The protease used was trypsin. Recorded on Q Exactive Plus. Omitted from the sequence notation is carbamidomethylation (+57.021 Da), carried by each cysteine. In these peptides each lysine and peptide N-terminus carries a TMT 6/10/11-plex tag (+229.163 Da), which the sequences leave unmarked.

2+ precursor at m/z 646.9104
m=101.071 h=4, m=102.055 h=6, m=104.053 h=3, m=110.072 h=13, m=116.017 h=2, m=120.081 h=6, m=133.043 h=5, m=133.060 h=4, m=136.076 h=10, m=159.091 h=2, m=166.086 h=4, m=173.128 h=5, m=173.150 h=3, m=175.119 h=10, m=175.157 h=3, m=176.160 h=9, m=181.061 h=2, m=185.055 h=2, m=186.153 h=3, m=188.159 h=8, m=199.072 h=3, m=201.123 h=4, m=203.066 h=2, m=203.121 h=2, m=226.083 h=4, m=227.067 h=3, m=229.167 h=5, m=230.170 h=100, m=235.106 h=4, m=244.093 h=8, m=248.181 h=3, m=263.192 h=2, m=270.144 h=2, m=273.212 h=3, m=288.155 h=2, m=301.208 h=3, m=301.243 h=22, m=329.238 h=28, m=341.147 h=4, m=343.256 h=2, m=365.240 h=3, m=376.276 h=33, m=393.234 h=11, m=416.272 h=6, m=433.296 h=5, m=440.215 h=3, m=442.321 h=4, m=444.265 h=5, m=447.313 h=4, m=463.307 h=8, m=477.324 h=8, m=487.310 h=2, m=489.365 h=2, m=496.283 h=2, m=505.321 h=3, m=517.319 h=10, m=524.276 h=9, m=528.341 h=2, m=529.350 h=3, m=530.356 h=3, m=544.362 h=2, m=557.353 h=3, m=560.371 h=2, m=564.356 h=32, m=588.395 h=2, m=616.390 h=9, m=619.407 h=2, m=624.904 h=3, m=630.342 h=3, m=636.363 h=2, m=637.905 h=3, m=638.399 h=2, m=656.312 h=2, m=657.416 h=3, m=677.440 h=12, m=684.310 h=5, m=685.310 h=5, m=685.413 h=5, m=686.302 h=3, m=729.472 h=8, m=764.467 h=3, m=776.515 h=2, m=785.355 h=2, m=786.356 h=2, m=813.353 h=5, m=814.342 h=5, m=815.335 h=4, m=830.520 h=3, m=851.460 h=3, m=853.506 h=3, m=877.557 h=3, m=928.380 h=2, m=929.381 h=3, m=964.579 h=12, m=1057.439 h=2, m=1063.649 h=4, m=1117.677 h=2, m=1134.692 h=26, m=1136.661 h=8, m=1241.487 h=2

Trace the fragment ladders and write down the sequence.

The precursor at m/z 646.9104 with charge 2+ has a neutral mass of 1291.806 Da.

From a start of water plus a proton (19.018), the y ions read from the C-terminal end:
y1 376.276: +357.258 = K(+229.16)
y2 463.307: +87.031 = S
y3 564.356: +101.049 = T
y4 677.440: +113.084 = L/I
y5 776.515: +99.075 = V
y6 877.557: +101.042 = T
y7 964.579: +87.022 = S
Interval from the last y ion to the full peptide (MH+): 328.23 = V with the terminal +229.16

b ions, from the N-terminus, starting at a proton (1.007):
b1 329.238: +328.231 = V with the terminal +229.16
b2 416.272: +87.034 = S
b3 517.319: +101.047 = T
b4 616.390: +99.071 = V
b5 729.472: +113.082 = L/I
b6 830.520: +101.048 = T
The gap from the last b ion to the whole peptide (MH+, less water) is 444.28, which corresponds to a gap that may be K(+229.16) + S (this step gives no order)

So the match is VSTVLTSK, and its mass works out to 1291.812 Da. The masses do not tell L from I, so that choice is not read from the ladders.

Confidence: 99%
Ions assigned: 230.170 is cleaved tag; 376.276 is y1; 564.356 is y3; 329.238 is b1; 301.243 is a1; 677.440 is y4; 964.579 is y7; 517.319 is b3; 616.390 is b4; 729.472 is b5; 463.307 is y2; 416.272 is b2; 877.557 is y6; 830.520 is b6; 637.905 is p-H2O^2; 638.399 is p-NH3^2; 270.144 is STV-H2O internal; 588.395 is a4; 288.155 is STV internal; 776.515 is y5